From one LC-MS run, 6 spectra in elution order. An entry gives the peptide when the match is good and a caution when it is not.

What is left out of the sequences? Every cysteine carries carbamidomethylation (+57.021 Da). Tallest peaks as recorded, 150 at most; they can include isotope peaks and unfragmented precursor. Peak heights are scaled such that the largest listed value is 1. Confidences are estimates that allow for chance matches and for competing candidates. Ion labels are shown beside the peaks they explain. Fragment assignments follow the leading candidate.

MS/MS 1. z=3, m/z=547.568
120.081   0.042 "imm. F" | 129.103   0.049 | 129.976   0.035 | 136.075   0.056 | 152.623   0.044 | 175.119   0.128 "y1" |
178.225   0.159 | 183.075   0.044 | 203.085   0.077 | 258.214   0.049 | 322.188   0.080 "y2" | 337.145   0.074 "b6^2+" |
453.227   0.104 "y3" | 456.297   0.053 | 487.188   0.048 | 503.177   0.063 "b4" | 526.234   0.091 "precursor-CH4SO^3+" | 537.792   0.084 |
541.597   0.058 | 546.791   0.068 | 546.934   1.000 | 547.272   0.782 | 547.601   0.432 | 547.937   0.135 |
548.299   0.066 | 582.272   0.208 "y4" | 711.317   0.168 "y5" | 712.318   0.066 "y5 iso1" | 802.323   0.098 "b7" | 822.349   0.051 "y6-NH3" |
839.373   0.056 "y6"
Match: M[+15.9949]MSHVAEQEEMFR
Posterior probability: 70%
Other candidates: MM[+15.9949]SHVAEQEEMFR (prob. 30%)
The fragments leave the site open.

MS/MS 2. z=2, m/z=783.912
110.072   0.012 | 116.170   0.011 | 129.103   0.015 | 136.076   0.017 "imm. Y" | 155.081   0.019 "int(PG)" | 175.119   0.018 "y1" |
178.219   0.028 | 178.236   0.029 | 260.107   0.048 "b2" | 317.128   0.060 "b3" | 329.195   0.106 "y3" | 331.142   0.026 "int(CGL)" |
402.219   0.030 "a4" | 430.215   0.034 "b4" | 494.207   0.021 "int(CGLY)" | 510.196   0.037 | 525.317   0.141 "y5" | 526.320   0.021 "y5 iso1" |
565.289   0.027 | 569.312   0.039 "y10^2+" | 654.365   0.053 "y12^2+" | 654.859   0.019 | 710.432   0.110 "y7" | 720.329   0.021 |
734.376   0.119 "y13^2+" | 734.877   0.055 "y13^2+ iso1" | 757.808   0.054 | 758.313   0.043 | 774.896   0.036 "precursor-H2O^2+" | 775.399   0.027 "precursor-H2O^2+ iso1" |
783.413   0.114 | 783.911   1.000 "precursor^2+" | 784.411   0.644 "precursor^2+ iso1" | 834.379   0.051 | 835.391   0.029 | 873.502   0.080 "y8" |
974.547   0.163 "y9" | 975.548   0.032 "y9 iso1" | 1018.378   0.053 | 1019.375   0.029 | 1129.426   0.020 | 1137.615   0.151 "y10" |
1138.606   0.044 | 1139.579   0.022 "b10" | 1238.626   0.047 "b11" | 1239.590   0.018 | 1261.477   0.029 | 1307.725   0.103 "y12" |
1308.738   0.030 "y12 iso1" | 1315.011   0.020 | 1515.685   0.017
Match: VCGLYTYGKPVPGR
Posterior probability: 99%
Elemental formula: C71H111N19O19S
Bond coverage: 11 of 13
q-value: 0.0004
Termini: one end was not made by the enzyme
Order not fixed by the main ion series: G8-K9, P12-G13

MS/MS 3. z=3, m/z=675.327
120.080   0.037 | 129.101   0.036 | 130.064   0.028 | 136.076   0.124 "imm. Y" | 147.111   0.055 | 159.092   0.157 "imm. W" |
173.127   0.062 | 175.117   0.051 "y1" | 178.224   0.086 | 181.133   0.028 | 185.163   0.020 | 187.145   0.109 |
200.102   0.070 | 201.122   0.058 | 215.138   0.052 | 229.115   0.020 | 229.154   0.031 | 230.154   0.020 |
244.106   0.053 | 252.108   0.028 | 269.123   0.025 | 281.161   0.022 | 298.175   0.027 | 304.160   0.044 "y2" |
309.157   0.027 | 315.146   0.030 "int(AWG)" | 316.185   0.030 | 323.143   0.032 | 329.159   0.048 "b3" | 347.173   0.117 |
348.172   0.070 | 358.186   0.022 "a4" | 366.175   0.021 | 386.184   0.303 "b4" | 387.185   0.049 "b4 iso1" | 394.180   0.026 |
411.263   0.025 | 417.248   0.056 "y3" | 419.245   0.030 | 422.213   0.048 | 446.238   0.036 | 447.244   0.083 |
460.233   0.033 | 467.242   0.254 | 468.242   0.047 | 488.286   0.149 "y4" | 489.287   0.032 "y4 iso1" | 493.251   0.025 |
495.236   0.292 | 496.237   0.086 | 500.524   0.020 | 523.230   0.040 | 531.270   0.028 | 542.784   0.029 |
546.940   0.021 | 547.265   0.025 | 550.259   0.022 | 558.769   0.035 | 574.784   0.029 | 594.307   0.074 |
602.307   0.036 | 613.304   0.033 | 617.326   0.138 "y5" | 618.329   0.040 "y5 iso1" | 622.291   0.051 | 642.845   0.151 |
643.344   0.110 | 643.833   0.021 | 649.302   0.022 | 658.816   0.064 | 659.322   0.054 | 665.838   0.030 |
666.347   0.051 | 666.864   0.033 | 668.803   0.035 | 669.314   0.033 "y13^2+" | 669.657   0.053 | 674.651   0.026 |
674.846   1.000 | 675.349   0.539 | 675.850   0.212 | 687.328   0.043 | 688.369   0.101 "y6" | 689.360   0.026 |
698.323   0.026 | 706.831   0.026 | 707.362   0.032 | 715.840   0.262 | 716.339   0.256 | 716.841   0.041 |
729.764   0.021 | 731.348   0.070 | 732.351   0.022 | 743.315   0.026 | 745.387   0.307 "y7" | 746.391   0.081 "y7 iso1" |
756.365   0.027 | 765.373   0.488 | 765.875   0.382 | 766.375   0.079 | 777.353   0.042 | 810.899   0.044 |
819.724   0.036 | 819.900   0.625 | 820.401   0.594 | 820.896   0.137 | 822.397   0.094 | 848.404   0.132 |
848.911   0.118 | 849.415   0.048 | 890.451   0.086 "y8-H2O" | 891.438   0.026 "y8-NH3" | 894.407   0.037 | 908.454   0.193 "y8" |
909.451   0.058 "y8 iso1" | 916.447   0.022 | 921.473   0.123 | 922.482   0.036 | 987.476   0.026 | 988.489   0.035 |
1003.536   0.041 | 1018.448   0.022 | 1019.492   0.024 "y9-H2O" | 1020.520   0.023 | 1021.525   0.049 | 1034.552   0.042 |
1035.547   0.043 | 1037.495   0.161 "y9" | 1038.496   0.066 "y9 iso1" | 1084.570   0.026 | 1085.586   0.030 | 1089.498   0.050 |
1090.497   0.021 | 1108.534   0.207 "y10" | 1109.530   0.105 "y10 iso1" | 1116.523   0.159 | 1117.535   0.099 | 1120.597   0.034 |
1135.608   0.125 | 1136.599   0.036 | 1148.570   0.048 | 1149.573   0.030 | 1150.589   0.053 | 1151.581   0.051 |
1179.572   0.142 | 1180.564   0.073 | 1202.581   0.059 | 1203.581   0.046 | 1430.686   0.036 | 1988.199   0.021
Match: AAWGKIGGDGAEYGAEALER picked at isotope +3
Posterior probability: 90%
Elemental formula: C88H133N25O30
Bond coverage: 13 of 19
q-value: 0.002
Order not fixed by the main ion series: A1-W3, K5-G7, G8-G10

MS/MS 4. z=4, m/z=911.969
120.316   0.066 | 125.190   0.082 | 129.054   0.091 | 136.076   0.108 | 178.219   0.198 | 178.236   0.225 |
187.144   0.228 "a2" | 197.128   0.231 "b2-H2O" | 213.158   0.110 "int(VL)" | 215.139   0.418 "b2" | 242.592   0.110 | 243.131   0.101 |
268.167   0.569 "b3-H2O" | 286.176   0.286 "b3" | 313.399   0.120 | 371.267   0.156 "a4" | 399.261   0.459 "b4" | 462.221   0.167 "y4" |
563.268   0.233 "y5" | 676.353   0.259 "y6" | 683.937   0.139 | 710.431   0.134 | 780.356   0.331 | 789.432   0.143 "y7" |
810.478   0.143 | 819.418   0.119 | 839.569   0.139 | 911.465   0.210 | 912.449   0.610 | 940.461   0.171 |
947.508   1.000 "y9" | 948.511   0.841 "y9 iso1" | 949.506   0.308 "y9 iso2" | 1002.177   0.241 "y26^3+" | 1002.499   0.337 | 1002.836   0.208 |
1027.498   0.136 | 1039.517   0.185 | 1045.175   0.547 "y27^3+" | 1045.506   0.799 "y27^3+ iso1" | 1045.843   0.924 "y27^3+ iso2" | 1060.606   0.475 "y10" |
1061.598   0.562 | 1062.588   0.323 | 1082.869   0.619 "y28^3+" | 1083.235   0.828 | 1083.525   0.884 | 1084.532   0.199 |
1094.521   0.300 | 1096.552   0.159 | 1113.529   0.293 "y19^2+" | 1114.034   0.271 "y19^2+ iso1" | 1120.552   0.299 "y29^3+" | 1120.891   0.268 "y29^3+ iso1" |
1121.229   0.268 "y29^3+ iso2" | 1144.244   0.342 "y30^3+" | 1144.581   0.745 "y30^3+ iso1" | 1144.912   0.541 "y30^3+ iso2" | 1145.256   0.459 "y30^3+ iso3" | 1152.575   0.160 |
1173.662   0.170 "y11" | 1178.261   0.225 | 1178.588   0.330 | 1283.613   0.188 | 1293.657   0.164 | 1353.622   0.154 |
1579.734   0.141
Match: LTALIESVLITHQPTWDDCQQLLGTLLTGEEK with a sodium ion in place of a proton (+21.982 Da) (unlocalised)
Posterior probability: 40%

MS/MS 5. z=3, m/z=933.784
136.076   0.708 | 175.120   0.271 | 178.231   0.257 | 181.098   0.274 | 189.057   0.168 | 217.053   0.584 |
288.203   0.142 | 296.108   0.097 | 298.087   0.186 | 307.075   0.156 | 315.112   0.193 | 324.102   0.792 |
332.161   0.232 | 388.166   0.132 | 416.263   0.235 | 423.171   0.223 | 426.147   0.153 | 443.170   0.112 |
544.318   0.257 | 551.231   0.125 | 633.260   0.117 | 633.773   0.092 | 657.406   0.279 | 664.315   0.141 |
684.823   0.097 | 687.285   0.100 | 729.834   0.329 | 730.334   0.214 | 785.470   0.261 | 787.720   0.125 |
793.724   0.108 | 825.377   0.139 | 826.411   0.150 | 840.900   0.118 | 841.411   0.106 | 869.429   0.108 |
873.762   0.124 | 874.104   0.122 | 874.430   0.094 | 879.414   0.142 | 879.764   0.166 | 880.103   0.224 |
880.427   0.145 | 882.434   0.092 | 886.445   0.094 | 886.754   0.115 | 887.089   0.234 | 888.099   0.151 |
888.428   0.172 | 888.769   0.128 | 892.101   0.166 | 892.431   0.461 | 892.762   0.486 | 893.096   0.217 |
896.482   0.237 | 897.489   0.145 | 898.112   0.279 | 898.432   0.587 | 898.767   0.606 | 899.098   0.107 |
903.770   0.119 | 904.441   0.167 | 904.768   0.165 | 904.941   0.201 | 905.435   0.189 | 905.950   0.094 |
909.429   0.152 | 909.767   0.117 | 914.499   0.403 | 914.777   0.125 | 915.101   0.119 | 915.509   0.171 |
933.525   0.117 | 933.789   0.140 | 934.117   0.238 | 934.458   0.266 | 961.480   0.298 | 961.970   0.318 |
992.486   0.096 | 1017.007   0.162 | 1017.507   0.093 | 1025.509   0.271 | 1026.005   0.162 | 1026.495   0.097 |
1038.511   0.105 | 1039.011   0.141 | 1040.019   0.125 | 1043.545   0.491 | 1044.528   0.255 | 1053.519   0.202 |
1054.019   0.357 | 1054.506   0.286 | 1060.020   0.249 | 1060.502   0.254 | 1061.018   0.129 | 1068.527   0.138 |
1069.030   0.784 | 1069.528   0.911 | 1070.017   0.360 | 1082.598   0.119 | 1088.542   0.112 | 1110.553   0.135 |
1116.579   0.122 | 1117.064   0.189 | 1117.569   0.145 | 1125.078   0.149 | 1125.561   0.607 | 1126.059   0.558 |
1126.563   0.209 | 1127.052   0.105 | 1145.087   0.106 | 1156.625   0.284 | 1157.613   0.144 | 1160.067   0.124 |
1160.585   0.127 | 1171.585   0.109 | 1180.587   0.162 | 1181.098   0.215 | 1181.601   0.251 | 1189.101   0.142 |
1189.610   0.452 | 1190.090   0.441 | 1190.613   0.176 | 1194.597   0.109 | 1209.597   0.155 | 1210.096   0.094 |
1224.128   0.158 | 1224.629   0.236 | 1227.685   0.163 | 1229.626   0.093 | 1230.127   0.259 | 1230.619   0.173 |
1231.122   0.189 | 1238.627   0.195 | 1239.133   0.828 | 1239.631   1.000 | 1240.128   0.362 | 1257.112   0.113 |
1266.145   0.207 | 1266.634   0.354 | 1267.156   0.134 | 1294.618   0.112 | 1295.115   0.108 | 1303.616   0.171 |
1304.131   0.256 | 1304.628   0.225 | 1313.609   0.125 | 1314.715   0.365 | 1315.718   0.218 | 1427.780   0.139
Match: none found

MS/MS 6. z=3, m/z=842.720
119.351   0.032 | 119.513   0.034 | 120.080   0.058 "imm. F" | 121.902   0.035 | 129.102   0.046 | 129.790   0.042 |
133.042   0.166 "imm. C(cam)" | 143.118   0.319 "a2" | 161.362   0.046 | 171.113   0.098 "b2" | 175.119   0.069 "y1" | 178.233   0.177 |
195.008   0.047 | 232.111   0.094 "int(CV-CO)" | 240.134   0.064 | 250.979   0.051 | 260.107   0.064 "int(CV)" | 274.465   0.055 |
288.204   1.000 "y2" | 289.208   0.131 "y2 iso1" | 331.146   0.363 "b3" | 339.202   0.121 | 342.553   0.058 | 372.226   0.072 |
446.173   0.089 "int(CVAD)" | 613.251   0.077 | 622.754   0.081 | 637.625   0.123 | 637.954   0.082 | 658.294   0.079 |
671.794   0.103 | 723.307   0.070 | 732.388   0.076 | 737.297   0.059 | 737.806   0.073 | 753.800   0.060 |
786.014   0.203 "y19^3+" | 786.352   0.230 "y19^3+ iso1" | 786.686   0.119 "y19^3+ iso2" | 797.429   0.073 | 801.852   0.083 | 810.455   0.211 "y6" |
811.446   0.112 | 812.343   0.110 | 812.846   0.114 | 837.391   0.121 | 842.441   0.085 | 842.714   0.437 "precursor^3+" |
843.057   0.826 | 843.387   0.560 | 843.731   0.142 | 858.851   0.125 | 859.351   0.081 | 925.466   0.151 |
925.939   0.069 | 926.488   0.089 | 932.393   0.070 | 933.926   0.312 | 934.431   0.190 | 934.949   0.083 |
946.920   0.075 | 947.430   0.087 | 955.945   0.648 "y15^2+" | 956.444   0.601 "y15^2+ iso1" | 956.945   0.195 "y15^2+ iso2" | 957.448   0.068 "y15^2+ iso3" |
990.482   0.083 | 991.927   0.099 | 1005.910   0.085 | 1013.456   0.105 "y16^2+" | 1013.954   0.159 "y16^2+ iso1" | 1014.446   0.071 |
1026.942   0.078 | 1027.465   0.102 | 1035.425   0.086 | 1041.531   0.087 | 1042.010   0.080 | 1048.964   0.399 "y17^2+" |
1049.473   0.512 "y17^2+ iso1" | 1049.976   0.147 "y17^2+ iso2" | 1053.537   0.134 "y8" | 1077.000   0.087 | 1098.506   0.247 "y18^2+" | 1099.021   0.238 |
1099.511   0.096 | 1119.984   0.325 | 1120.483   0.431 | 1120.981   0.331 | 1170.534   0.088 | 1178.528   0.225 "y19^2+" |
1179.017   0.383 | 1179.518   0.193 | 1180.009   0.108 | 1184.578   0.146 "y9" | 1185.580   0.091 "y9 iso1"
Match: GICVADPYEVTVMQDFFIDLR + a calcium ion in place of two protons (+37.947 Da) (site open)
Posterior probability: 90%

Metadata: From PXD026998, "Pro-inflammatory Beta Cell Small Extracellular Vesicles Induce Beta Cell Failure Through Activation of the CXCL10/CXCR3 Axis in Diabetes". The biological material was derived from Mus musculus. Conditions of this sample: strain: MIN6; material: small extracellular vesicles from beta cells. Enzyme used for proteolysis: trypsin. Instrument: Orbitrap Fusion Lumos, HCD.